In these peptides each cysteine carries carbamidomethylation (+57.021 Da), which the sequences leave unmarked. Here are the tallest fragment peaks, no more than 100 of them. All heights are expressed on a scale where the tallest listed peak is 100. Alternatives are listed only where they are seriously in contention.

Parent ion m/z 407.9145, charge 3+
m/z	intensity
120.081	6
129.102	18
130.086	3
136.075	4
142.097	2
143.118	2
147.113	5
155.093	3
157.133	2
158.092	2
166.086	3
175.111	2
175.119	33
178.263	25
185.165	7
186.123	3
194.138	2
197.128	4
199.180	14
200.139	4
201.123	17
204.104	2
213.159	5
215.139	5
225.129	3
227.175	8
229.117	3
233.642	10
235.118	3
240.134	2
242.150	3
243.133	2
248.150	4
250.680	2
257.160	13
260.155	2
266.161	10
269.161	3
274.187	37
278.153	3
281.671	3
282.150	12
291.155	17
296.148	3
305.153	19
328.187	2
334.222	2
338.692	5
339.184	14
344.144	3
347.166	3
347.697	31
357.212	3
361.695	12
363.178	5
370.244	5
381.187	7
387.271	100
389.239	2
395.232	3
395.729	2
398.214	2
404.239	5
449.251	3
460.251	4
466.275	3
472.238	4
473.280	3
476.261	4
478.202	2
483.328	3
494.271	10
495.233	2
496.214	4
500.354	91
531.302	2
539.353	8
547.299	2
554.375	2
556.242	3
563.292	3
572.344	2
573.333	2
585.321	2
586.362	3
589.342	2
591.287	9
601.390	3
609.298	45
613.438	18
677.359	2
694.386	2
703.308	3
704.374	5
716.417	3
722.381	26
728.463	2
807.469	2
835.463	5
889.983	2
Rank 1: HKDIDILIVR (confident)
Formula: C55H96N16O15
Precursor error: -2.0 ppm
Bonds covered: 8 of 9
From protein: Isocitrate dehydrogenase [NAD] subunit, mitochondrial (IDH3G, A0A2I3M9J2)
Position in protein: 169-178
Residues the ladder does not order: H1-K2
Ion assignments: [(158.092, "y1-NH3"), (175.119, "y1"), (185.165, "internal-IV-CO"), (194.138, "y3++"), (199.180, "internal-IL-CO"), (201.123, "internal-DI-CO"), (213.159, "internal-IV"), (227.175, "internal-IL"), (229.117, "internal-DI"), (248.150, "b2-H2O"), (250.680, "y4++"), (257.160, "y2-NH3"), (266.161, "b2"), (274.187, "y2"), (296.148, "b5-H2O++"), (305.153, "b5++"), (344.144, "internal-DID"), (357.212, "internal-KDI"), (361.695, "b6++"), (363.178, "b3-H2O"), (370.244, "y3-NH3"), (381.187, "b3"), (387.271, "y3"), (466.275, "a4"), (472.238, "internal-KDID"), (476.261, "b4-H2O"), (483.328, "y4-NH3"), (494.271, "b4"), (500.354, "y4"), (591.287, "b5-H2O"), (609.298, "b5"), (613.438, "y5"), (694.386, "a6"), (704.374, "b6-H2O"), (722.381, "b6"), (728.463, "y6"), (807.469, "a7"), (835.463, "b7")]

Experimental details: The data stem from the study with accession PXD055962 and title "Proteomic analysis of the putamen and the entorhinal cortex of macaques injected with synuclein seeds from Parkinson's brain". Experimental condition: organism: Papio (baboon). Enzyme: trypsin. MS/MS on Orbitrap Fusion Lumos, fragmentation by HCD.